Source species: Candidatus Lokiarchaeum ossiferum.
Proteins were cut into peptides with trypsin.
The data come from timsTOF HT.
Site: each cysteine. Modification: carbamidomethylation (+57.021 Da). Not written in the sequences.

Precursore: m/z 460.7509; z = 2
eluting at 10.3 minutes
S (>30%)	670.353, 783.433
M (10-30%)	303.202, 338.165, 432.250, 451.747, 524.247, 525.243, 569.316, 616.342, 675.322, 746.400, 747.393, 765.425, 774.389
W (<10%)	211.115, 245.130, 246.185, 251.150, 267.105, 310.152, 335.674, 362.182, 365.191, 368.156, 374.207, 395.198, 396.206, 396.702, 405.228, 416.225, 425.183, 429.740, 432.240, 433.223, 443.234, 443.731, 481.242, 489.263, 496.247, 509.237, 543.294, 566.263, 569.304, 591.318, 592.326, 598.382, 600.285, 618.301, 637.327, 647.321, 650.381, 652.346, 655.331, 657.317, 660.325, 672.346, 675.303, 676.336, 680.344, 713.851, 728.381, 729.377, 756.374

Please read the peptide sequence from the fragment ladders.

A precursor at m/z 460.7509 with charge 2+ means a neutral mass of 919.487 Da.

Reading the y ions from the C-terminus, with water plus a proton (19.018) as the start:
y2 246.185: +227.167 = maybe K + V; order not shown
y3 303.202: +57.017 = G
y4 432.250: +129.048 = E
y5 569.304: +137.054 = H
y6 670.353: +101.049 = T
y7 783.433: +113.080 = L/I
What is left from the last y ion to MH+: 137.06 = H

The b series is read from the N-terminus and starts from a proton (1.007):
b2 251.150: +250.143 = maybe H + L/I; order not shown
b4 489.263: +238.113 = maybe H + T; order not shown
b5 618.301: +129.038 = E
b6 675.322: +57.021 = G
b7 774.389: +99.067 = V
The last b ion falls 128.09 short of MH+ minus water, which corresponds to K

Match = HLTHEGVK, mass (calc.) = 919.488 Da. The ladders do not distinguish L from I.

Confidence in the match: 0.99
Labelled peaks: 246.19 is y2, 303.20 is y3, 432.25 is y4, 569.30 is y5, 670.35 is y6, 335.67 is y6(2+), 783.43 is y7, 251.15 is b2, 489.26 is b4, 245.13 is b4(2+), 618.30 is b5, 675.32 is b6, 338.17 is b6(2+), 774.39 is b7, 652.35 is y6-18, 765.43 is y7-18, 600.29 is b5-18, 657.32 is b6-18, 756.37 is b7-18, 746.40 is a7, 451.75 is precursor-18(2+), 368.16 is internal THE, 481.24 is internal LTHE